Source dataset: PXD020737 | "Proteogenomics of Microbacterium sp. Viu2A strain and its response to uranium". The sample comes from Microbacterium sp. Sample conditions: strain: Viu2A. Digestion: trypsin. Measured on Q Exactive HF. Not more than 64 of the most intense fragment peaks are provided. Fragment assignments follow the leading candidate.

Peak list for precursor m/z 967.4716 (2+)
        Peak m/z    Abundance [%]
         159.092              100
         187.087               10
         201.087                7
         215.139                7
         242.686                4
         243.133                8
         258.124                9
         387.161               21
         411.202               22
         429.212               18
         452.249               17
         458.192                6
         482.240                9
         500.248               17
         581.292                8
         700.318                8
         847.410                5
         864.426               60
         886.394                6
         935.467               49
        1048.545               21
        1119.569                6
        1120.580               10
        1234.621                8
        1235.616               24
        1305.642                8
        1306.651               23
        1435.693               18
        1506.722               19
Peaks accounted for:
159.092 → W immonium
864.426 → y7
935.467 → y8
411.202 → b3-H2O
1048.545 → y9
429.212 → b3
452.249 → y4
500.248 → b4
258.124 → int(WA)
482.240 → b4-H2O
243.133 → b2
581.292 → y5
1305.642 → y12
700.318 → b6
1234.621 → y11
215.139 → a2
201.087 → int(AE)
1119.569 → y10
886.394 → b8
847.410 → y7-NH3
Top candidate: ELWAEADAIAPWEGTFK
Confidence: 99%
Mods: none | Calculated monoisotopic mass: 1932.9258 Da | Mass error: +1.5 ppm | Bond coverage: 11 of 16 | Measured neutral mass: 1932.929 Da | Order taken from the database: E1-L2, P11-W12, G14-K17